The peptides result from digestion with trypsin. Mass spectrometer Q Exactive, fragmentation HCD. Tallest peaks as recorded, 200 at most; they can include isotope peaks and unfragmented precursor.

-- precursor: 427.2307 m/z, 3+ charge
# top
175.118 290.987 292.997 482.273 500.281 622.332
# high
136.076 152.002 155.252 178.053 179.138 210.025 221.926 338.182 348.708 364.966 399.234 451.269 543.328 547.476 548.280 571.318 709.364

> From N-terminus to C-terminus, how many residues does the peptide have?
Its length is 11 residues.

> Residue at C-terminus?
R, arginine.

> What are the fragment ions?
136.076 = imm Y | 175.118 = y(1) | 338.182 = y(2) | 399.234 = b(3) | 451.269 = y(3) | 482.273 = b(4)-H2O | 500.281 = b(4) | 543.328 = a(5) | 548.280 = y(4)-NH3 | 571.318 = b(5) | 622.332 = y(5) | 709.364 = y(6)

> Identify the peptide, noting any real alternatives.
1. RIETASGNLYR | secure, 99%

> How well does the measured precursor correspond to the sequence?
theoretical_mz=427.2300; error=+1.7 ppm.